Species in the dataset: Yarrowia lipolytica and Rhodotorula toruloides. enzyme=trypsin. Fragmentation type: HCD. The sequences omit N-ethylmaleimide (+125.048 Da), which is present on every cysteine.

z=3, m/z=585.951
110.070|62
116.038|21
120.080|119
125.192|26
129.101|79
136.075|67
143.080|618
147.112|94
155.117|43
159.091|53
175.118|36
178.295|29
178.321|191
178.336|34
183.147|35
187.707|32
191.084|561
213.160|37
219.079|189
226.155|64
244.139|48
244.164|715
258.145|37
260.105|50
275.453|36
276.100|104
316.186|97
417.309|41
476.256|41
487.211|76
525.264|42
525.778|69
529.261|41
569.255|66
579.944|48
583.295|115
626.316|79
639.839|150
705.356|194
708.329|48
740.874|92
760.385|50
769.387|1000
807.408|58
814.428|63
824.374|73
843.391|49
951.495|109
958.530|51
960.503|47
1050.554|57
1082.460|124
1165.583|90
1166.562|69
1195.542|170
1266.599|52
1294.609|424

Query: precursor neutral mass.
It is 1754.831 Da, since (m/z − 1.00728) × 3 gives that value.

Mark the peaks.
110.070 immonium H; 129.101 y1-H2O; 147.112 y1; 191.084 a2; 213.160 int LV; 219.079 b2; 226.155 y2-H2O; 244.164 y2; 260.105 int MGA; 276.100 b3; 525.778 y9^2+; 579.944 precursor-H2O^3+; 583.295 y10^2+; 639.839 y11^2+; 705.356 y12^2+; 740.874 y13^2+; 760.385 y14-H2O^2+; 769.387 y14^2+; 814.428 y7; 951.495 y8; 1050.554 y9; 1165.583 y10

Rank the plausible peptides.
* SMGAMIDVHDNELVPK - almost certain

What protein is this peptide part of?
RHTO0S02e13872g1_1 (RHTO0S_02e13872g, A0A061AIF9, Rhodotorula toruloides), residues 446 to 461 (not unique: other genes encoding it, 2).

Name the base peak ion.
The signal at m/z 769.387 corresponds to y14^2+, namely the last 14 residues (GAMIDVHDNELVPK), charge 2+.

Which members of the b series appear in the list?
b2 and b3.